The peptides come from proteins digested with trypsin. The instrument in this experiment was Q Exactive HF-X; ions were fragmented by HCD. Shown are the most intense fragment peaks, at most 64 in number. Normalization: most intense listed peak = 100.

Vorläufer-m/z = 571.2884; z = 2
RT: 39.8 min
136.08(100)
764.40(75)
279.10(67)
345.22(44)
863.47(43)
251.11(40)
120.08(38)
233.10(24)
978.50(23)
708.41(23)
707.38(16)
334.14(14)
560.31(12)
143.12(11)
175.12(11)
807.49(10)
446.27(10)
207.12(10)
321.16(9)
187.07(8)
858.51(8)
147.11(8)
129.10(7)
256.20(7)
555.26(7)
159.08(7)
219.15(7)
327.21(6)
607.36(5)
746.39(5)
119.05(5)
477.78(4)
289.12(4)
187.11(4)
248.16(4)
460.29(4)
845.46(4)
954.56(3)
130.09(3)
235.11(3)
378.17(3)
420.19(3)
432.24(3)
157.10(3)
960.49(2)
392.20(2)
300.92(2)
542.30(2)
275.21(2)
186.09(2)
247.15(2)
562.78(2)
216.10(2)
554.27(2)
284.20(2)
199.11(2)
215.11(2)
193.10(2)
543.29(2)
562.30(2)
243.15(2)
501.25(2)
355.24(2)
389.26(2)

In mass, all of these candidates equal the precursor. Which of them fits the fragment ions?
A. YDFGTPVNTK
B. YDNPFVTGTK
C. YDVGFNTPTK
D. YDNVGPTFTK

Candidate C.

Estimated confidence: 99%
Ion assignments: 120.08 (Imm-F), 129.10 (y1-H2O), 130.09 (y1-NH3), 136.08 (Imm-Y), 147.11 (y1), 157.10 (int VG), 187.11 (int DV-CO), 199.11 (int TP), 215.11 (int DV), 216.10 (int NT), 248.16 (y2), 251.11 (a2), 279.10 (b2), 327.21 (y3-H2O), 345.22 (y3), 378.17 (b3), 420.19 (int GFNT), 432.24 (y8^2), 446.27 (y4), 542.30 (y5-H2O), 543.29 (y5-NH3), 560.31 (y5), 562.78 (parent-NH3^2), 707.38 (y6), 746.39 (y7-H2O), 764.40 (y7), 845.46 (y8-H2O), 863.47 (y8), 960.49 (y9-H2O), 978.50 (y9)
Likely also present: DAFVTFANKK, 2+, precursor 570.81. Ions: 187.07 (b2), 275.21 (y2), 334.14 (b3), 389.26 (y3), 460.29 (y4), 607.36 (y5), 708.41 (y6), 807.49 (y7)